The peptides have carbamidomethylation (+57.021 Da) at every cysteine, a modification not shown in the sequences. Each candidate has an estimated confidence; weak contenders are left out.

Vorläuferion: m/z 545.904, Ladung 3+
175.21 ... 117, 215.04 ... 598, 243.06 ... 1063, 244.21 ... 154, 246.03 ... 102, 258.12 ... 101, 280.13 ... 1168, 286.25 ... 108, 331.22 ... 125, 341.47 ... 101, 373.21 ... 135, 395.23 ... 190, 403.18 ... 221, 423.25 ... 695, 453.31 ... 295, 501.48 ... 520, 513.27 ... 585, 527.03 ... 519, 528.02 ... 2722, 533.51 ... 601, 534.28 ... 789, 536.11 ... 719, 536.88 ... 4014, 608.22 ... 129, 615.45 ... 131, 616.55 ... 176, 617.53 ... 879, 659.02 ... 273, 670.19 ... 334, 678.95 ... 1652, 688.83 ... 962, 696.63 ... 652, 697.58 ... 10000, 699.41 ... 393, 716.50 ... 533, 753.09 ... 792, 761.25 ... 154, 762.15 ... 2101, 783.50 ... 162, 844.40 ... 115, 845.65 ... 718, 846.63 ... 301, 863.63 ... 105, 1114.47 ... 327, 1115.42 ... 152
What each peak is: 280.13 y2, 699.41 y6, 617.53 y11^2, 697.58 y12^2, 762.15 y13^2, 243.06 b2, 403.18 b3, 678.95 b12^2, 215.04 a2
Peptide call: IECDDK[Label:2H(4)]GDGSCDVR[Label:13C(6)]
Match probability: 80%
Precursor neutral mass: 1634.690 Da

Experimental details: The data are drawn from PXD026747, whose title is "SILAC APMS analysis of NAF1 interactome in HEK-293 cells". Sample: Homo sapiens. Sample conditions: strain: Flp-In T-REx 293; material: cells; time: 3 h induction. The peptides result from digestion with trypsin. Data were collected on LTQ Orbitrap Elite. Fragment masses are of low resolution, good to about 0.5 m/z.